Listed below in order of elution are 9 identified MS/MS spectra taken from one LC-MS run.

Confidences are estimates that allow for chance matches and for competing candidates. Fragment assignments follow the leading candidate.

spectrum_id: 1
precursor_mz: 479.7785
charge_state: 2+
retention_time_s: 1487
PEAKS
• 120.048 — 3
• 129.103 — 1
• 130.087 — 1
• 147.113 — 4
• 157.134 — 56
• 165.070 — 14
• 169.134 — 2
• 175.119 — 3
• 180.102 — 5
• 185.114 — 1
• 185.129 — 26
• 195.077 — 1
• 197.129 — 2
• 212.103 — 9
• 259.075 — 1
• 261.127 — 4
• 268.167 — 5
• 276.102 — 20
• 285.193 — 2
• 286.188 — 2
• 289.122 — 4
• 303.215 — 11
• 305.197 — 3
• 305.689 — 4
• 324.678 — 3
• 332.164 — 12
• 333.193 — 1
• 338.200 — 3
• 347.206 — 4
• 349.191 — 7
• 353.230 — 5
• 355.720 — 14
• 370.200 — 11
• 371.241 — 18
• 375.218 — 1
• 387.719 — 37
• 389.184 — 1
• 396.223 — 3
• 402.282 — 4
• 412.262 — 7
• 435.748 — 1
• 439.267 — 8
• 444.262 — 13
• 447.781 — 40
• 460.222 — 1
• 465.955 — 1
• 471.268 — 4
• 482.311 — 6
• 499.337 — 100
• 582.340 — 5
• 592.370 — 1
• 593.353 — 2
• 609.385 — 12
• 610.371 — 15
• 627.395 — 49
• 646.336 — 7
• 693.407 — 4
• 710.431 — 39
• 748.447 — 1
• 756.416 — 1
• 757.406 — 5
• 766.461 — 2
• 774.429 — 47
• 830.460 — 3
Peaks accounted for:
| m/z | ion |
|---|---|
| 147.11 | y1 |
| 303.22 | y2 |
| 402.28 | y3 |
| 499.34 | y4 |
| 627.40 | y5 |
| 774.43 | y6 |
| 387.72 | y6 2+ |
| 444.26 | y7 2+ |
| 185.13 | b2 |
| 332.16 | b3 |
| 460.22 | b4 |
| 129.10 | y1-H2O |
| 130.09 | y1-NH3 |
| 286.19 | y2-NH3 |
| 482.31 | y4-NH3 |
| 610.37 | y5-NH3 |
| 305.69 | y5-NH3 2+ |
| 710.43 | y6-CH4SO |
| 757.41 | y6-NH3 |
| 355.72 | y6-CH4SO 2+ |
| 412.26 | y7-CH4SO 2+ |
| 435.75 | y7-NH3 2+ |
| 268.17 | b3-CH4SO |
| 396.22 | b4-CH4SO |
| 748.45 | b7-CH4SO |
| 157.13 | a2 |
| 447.78 | prec-CH4SO 2+ |
| 471.27 | prec-NH3 2+ |
| 169.13 | internal-PV-CO |
| 197.13 | internal-PV |
| 261.13 | internal-LM[Oxidation] |
| 276.10 | internal-M[Oxidation]Q |
| 353.23 | internal-PVR |
| 389.18 | internal-LM[Oxidation]Q |
Peptide: ALM[Oxidation]QPVRK (0.99)
Modified residues: oxidation on M3; Precursor mass error: -0.5 ppm; Order taken from the database: none

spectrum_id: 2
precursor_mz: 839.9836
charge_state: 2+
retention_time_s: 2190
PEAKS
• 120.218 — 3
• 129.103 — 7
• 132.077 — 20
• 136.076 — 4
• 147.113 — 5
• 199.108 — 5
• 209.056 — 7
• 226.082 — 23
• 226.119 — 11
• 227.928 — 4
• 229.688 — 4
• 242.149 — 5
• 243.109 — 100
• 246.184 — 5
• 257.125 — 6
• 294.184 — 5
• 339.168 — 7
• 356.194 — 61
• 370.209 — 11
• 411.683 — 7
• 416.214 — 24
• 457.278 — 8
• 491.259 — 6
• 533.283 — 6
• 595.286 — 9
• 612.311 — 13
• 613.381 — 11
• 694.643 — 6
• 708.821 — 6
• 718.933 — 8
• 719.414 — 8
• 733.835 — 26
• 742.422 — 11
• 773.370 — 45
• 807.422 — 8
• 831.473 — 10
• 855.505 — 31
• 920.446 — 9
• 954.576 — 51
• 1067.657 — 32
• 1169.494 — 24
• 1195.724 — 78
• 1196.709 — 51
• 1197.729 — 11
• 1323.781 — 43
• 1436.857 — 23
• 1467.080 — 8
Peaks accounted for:
| m/z | ion |
|---|---|
| 147.11 | y1 |
| 246.18 | y2 |
| 457.28 | y4 |
| 613.38 | y5 |
| 742.42 | y6 |
| 855.51 | y7 |
| 954.58 | y8 |
| 1067.66 | y9 |
| 1195.72 | y11 |
| 1323.78 | y12 |
| 1436.86 | y13 |
| 718.93 | y13 2+ |
| 243.11 | b2 |
| 356.19 | b3 |
| 612.31 | b6 |
| 129.10 | y1-H2O |
| 226.08 | b2-NH3 |
| 339.17 | b3-NH3 |
| 595.29 | b6-NH3 |
| 831.47 | prec-NH3 2+ |
| 242.15 | internal-QL |
| 257.13 | internal-QGA |
| 370.21 | internal-QLQ |
Peptide: NQLQGAIVIERPNVK (0.99)
Modified residues: none; Precursor mass error: +0.0 ppm; Order taken from the database: N1-Q2, G5-A6, P12-N13

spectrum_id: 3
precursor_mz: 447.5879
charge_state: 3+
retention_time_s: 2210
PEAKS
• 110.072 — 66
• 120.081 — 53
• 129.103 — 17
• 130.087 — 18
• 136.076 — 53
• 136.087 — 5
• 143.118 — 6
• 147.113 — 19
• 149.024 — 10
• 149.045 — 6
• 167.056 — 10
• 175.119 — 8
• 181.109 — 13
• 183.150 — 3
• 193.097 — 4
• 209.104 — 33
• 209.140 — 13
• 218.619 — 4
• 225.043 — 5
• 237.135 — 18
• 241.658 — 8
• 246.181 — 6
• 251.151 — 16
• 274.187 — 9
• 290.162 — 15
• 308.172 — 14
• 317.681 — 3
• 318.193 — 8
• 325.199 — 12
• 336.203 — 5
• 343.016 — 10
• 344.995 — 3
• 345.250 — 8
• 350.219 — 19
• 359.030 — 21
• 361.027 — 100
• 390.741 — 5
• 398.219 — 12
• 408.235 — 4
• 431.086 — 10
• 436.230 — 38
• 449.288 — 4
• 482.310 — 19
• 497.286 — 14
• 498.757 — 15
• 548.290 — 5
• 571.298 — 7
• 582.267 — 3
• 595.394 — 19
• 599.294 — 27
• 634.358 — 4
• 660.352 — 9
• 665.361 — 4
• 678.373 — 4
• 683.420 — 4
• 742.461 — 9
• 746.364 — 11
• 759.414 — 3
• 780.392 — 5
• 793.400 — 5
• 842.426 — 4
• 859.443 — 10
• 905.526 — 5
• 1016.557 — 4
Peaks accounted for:
| m/z | ion |
|---|---|
| 147.11 | y1 |
| 246.18 | y2 |
| 345.25 | y3 |
| 482.31 | y4 |
| 241.66 | y4 2+ |
| 595.39 | y5 |
| 742.46 | y6 |
| 905.53 | y7 |
| 209.10 | b2 |
| 308.17 | b3 |
| 436.23 | b4 |
| 218.62 | b4 2+ |
| 599.29 | b5 |
| 746.36 | b6 |
| 859.44 | b7 |
| 498.76 | b8 2+ |
| 548.29 | b9 2+ |
| 129.10 | y1-H2O |
| 130.09 | y1-NH3 |
| 1016.56 | y8-NH3 |
| 290.16 | b3-H2O |
| 582.27 | b5-NH3 |
| 842.43 | b7-NH3 |
| 181.11 | a2 |
| 408.24 | a4 |
| 571.30 | a5 |
| 209.14 | internal-HV-CO |
| 237.14 | internal-HV |
| 251.15 | internal-LH |
| 336.20 | internal-HVV |
| 350.22 | internal-LHV |
| 398.22 | internal-FLH |
| 449.29 | internal-LHVV |
| 497.29 | internal-FLHV |
| 110.07 | immonium H |
| 120.08 | immonium F |
| 136.08 | immonium Y |
Peptide: HAVQYFLHVVK (0.99)
Modified residues: none; Precursor mass error: +1.3 ppm; Order taken from the database: H1-A2

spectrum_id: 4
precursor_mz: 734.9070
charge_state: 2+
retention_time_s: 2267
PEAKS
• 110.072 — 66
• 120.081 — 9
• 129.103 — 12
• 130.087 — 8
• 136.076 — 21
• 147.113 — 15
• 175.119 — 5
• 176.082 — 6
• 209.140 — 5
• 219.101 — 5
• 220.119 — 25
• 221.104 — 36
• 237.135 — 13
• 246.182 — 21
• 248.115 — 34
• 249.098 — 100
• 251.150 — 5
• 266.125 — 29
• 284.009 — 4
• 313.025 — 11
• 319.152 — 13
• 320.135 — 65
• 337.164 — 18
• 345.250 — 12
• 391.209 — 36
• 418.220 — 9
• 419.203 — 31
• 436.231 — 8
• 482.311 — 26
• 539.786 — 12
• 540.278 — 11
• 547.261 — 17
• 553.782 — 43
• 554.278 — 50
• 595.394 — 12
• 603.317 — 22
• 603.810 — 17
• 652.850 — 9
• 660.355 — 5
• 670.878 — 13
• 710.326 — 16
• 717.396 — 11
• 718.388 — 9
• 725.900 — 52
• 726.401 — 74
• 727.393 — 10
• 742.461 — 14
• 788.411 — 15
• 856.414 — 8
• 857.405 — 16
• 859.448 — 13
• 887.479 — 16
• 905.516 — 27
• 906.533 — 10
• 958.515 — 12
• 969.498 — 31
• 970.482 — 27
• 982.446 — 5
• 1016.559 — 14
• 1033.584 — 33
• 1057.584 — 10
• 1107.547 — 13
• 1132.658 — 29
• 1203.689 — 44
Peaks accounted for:
| m/z | ion |
|---|---|
| 147.11 | y1 |
| 246.18 | y2 |
| 345.25 | y3 |
| 482.31 | y4 |
| 595.39 | y5 |
| 742.46 | y6 |
| 1033.58 | y8 |
| 1132.66 | y9 |
| 1203.69 | y10 |
| 670.88 | y11 2+ |
| 266.13 | b2 |
| 337.16 | b3 |
| 436.23 | b4 |
| 129.10 | y1-H2O |
| 130.09 | y1-NH3 |
| 1016.56 | y8-NH3 |
| 248.12 | b2-H2O |
| 249.10 | b2-NH3 |
| 319.15 | b3-H2O |
| 320.14 | b3-NH3 |
| 418.22 | b4-H2O |
| 419.20 | b4-NH3 |
| 547.26 | b5-NH3 |
| 710.33 | b6-NH3 |
| 856.41 | b7-H2O |
| 969.50 | b8-H2O |
| 970.48 | b8-NH3 |
| 1107.55 | b9-NH3 |
| 553.78 | b9-H2O 2+ |
| 554.28 | b9-NH3 2+ |
| 603.32 | b10-H2O 2+ |
| 603.81 | b10-NH3 2+ |
| 652.85 | b11-H2O 2+ |
| 725.90 | prec-H2O 2+ |
| 726.40 | prec-NH3 2+ |
| 209.14 | internal-HV-CO |
| 237.14 | internal-HV |
| 251.15 | internal-LH |
| 110.07 | immonium H |
| 120.08 | immonium F |
| 136.08 | immonium Y |
Peptide: QHAVQYFLHVVK (0.99)
Modified residues: none; Precursor mass error: +0.5 ppm; Order taken from the database: Q5-Y6

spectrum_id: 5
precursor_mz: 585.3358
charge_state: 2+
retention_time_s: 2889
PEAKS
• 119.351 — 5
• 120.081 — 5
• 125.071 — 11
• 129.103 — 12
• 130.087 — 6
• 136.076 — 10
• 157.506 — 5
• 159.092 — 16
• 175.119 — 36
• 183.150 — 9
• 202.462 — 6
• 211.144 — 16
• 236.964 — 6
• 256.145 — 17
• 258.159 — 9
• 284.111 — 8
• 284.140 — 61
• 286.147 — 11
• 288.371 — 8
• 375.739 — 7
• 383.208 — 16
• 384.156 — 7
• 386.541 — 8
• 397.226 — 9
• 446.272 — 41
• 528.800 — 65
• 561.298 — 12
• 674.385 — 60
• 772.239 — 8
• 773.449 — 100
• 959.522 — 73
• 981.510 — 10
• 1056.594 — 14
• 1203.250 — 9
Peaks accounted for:
| m/z | ion |
|---|---|
| 175.12 | y1 |
| 446.27 | y4 |
| 561.30 | y5 |
| 674.39 | y6 |
| 773.45 | y7 |
| 959.52 | y8 |
| 1056.59 | y9 |
| 528.80 | y9 2+ |
| 211.14 | b2 |
| 397.23 | b3 |
| 183.15 | a2 |
| 256.15 | internal-PW-CO |
| 284.14 | internal-PW |
| 383.21 | internal-PWV |
| 159.09 | immonium W |
Peptide: IPWVLDSAIR (0.99)
Modified residues: none; Precursor mass error: -2.9 ppm; Order taken from the database: S7-I9

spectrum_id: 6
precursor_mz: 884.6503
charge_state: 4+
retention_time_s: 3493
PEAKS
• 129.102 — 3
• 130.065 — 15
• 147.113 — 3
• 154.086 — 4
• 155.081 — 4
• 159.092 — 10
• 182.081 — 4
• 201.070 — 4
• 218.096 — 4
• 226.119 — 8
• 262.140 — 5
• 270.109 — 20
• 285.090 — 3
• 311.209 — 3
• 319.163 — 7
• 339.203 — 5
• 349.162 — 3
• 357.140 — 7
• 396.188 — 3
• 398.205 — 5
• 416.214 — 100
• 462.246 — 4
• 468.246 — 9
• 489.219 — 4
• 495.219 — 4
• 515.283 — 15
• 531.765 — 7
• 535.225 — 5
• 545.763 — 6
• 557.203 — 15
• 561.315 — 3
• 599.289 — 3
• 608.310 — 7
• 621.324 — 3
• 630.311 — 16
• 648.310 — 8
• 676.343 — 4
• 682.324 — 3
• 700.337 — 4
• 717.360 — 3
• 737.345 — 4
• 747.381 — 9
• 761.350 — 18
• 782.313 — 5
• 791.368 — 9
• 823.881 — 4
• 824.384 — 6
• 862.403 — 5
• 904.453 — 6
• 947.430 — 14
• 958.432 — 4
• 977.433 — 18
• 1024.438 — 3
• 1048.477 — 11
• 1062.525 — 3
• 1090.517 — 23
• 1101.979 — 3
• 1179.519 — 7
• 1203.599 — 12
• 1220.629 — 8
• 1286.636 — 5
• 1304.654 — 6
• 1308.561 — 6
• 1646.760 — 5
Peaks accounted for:
| m/z | ion |
|---|---|
| 147.11 | y1 |
| 262.14 | y2 |
| 319.16 | y3 |
| 416.21 | y4 |
| 515.28 | y5 |
| 630.31 | y6 |
| 761.35 | y7 |
| 947.43 | y8 |
| 1048.48 | y9 |
| 1179.52 | y10 |
| 1308.56 | y11 |
| 1646.76 | y15 |
| 823.88 | y15 2+ |
| 958.43 | y18 2+ |
| 129.10 | y1-H2O |
| 398.21 | y4-H2O |
| 155.08 | internal-PG |
| 226.12 | internal-PGA |
| 270.11 | internal-PGD |
| 339.20 | internal-PGAI |
| 349.16 | internal-PNH |
| 357.14 | internal-SPGD |
| 462.25 | internal-PNHL |
| 468.25 | internal-PGAIE |
| 495.22 | internal-PGDPGA |
| 561.32 | internal-PNHLV |
| 599.29 | internal-PGAIEM |
| 676.34 | internal-PNHLVD |
| 159.09 | immonium W |
| 824.38 | y15 2+ isotope |
Peptide: [Carbamyl]-DPNHLVDDLLTPC[Carbamidomethyl]SPGDPGAIEMTWMDVPGDK (0.90)
Modified residues: carbamylation on the N-terminus and carbamidomethylation on C13; Precursor mass error: -0.6 ppm; Order taken from the database: D1-S14, P15-D17, P18-I21

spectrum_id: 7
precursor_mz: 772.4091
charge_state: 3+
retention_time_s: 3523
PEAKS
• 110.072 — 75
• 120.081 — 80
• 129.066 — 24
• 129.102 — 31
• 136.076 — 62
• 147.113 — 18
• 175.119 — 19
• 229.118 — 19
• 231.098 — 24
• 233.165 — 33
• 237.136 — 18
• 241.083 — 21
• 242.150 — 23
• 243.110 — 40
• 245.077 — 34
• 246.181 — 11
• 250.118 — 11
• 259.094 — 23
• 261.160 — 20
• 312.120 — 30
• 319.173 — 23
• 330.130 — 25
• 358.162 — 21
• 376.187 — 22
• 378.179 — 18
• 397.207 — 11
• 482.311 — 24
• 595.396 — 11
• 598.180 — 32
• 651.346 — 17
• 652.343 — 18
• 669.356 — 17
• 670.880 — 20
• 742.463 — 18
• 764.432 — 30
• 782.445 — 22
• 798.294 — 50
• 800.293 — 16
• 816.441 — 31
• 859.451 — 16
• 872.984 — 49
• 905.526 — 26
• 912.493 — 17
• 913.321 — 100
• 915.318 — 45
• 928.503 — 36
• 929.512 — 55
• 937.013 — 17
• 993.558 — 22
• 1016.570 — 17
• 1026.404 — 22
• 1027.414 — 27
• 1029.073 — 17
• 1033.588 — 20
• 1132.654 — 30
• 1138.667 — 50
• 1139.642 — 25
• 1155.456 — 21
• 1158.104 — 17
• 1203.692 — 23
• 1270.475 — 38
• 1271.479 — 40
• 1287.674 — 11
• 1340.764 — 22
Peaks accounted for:
| m/z | ion |
|---|---|
| 147.11 | y1 |
| 246.18 | y2 |
| 482.31 | y4 |
| 595.40 | y5 |
| 742.46 | y6 |
| 905.53 | y7 |
| 1033.59 | y8 |
| 1132.65 | y9 |
| 1203.69 | y10 |
| 1340.76 | y11 |
| 670.88 | y11 2+ |
| 816.44 | y13 2+ |
| 872.98 | y14 2+ |
| 937.01 | y15 2+ |
| 993.56 | y16 2+ |
| 1029.07 | y17 2+ |
| 259.09 | b2 |
| 330.13 | b3 |
| 129.10 | y1-H2O |
| 1016.57 | y8-NH3 |
| 928.50 | y15-NH3 2+ |
| 241.08 | b2-H2O |
| 312.12 | b3-H2O |
| 231.10 | a2 |
| 233.17 | internal-FL-CO |
| 237.14 | internal-HV |
| 242.15 | internal-LQ |
| 261.16 | internal-FL |
| 110.07 | immonium H |
| 120.08 | immonium F |
| 136.08 | immonium Y |
Peptide: EEALQLYQHAVQYFLHVVK (0.99)
Modified residues: none; Precursor mass error: -2.4 ppm; Order taken from the database: Y7-Q8, H16-V17

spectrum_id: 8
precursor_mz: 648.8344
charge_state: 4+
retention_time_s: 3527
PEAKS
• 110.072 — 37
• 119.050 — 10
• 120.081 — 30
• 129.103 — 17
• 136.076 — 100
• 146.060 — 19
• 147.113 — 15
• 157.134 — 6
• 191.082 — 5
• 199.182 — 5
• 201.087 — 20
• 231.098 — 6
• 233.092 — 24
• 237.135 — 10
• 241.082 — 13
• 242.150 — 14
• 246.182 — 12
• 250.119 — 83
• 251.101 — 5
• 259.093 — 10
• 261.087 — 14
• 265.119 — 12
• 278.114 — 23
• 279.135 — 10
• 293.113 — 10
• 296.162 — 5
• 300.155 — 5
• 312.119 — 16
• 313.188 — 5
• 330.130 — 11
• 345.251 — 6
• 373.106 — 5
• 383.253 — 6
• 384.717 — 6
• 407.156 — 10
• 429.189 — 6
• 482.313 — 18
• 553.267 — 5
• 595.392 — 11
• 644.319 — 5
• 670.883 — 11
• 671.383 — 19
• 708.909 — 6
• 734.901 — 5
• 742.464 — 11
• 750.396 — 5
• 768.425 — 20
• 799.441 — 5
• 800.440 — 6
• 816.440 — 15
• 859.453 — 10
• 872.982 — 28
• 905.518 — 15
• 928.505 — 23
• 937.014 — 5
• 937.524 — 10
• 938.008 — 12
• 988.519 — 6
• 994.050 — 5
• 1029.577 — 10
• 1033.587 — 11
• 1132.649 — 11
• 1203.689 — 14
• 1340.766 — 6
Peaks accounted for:
| m/z | ion |
|---|---|
| 147.11 | y1 |
| 246.18 | y2 |
| 345.25 | y3 |
| 482.31 | y4 |
| 595.39 | y5 |
| 742.46 | y6 |
| 905.52 | y7 |
| 1033.59 | y8 |
| 1132.65 | y9 |
| 1203.69 | y10 |
| 1340.77 | y11 |
| 670.88 | y11 2+ |
| 734.90 | y12 2+ |
| 816.44 | y13 2+ |
| 872.98 | y14 2+ |
| 937.01 | y15 2+ |
| 278.11 | b2 |
| 407.16 | b3 |
| 129.10 | y1-H2O |
| 928.51 | y15-NH3 2+ |
| 261.09 | b2-NH3 |
| 250.12 | a2 |
| 201.09 | internal-EA |
| 231.10 | internal-EE-CO |
| 237.14 | internal-HV |
| 241.08 | internal-EE-H2O |
| 242.15 | internal-LQ |
| 259.09 | internal-EE |
| 265.12 | internal-YE-CO |
| 293.11 | internal-YE |
| 312.12 | internal-EEA-H2O |
| 313.19 | internal-ALQ |
| 330.13 | internal-EEA |
| 429.19 | internal-YQH |
| 110.07 | immonium H |
| 120.08 | immonium F |
| 136.08 | immonium Y |
| 937.52 | y15 2+ isotope |
Peptide: NYEEALQLYQHAVQYFLHVVK (0.99)
Modified residues: none; Precursor mass error: -3.4 ppm; Order taken from the database: N1-Y2, E4-L6

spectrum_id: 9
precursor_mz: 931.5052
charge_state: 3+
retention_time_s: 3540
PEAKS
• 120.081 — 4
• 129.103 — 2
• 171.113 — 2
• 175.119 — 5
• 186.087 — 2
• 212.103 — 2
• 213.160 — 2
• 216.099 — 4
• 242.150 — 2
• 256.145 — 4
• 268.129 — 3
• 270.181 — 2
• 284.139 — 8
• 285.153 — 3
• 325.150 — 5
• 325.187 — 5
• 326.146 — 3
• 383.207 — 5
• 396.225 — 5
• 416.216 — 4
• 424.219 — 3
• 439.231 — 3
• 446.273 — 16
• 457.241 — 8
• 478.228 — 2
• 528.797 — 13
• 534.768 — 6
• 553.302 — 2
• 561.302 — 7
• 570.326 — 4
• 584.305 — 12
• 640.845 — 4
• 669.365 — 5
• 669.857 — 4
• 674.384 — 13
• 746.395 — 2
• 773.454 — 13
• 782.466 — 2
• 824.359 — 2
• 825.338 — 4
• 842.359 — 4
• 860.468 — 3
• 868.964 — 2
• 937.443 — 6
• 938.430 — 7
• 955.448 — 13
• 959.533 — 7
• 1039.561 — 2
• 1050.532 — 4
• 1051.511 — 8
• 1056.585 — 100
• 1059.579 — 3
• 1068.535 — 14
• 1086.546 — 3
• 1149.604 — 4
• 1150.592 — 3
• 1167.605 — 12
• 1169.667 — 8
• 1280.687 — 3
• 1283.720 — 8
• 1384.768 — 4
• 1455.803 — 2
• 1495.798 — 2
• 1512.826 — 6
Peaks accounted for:
| m/z | ion |
|---|---|
| 175.12 | y1 |
| 446.27 | y4 |
| 561.30 | y5 |
| 674.38 | y6 |
| 773.45 | y7 |
| 959.53 | y8 |
| 1056.59 | y9 |
| 528.80 | y9 2+ |
| 1169.67 | y10 |
| 1283.72 | y11 |
| 1384.77 | y12 |
| 1455.80 | y13 |
| 1512.83 | y14 |
| 186.09 | b2 |
| 285.15 | b3 |
| 842.36 | b9 |
| 955.45 | b10 |
| 1068.54 | b11 |
| 1167.61 | b12 |
| 1280.69 | b13 |
| 1039.56 | y9-NH3 |
| 1495.80 | y14-NH3 |
| 268.13 | b3-NH3 |
| 325.15 | b4-NH3 |
| 424.22 | b5-NH3 |
| 824.36 | b9-H2O |
| 825.34 | b9-NH3 |
| 937.44 | b10-H2O |
| 938.43 | b10-NH3 |
| 1050.53 | b11-H2O |
| 1051.51 | b11-NH3 |
| 1149.60 | b12-H2O |
| 171.11 | internal-GI |
| 213.16 | internal-LV |
| 216.10 | internal-TN |
| 242.15 | internal-LGA |
| 256.15 | internal-PW-CO |
| 270.18 | internal-VLG |
| 284.14 | internal-PW |
| 325.19 | internal-NIP |
| 383.21 | internal-PWV |
Peptide: QGVGVDNDGILVLGATNIPWVLDSAIR (0.99)
Modified residues: none; Precursor mass error: +2.5 ppm; Order taken from the database: Q1-G2, G4-G9, S24-I26

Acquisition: Sample organism: Homo sapiens. Which fragmentation method? HCD.